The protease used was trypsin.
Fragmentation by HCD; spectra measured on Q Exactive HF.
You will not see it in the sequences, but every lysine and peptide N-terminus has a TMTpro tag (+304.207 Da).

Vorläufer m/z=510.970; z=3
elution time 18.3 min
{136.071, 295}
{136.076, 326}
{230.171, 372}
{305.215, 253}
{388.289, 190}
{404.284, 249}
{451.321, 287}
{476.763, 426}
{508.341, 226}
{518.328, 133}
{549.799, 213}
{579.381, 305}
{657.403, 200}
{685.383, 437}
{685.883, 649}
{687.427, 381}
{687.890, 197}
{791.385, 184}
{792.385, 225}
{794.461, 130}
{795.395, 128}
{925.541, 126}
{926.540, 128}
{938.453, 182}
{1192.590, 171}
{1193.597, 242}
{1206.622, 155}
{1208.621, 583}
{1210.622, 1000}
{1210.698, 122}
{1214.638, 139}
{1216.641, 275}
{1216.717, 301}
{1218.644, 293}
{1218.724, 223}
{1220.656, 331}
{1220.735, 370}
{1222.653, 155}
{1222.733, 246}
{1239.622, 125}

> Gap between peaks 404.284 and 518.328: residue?
The gap equals 114.044 and corresponds to asparagine (N), which has a residue mass of 114.043.

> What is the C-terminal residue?
Lysine (K)

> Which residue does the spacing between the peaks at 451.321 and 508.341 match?
Taking the difference yields 57.020, in agreement with glycine (G), residue mass 57.021.

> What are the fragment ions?
136.08 -> immonium Y, 305.22 -> intact tag, 404.28 -> b1, 451.32 -> y1, 476.76 -> b5 2+, 508.34 -> y2, 518.33 -> b2, 579.38 -> y3, 657.40 -> b3-NH3

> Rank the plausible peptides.
VNRYDAGK
Chance of being right: 0.99

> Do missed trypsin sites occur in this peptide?
1, on the C-terminal side of R3.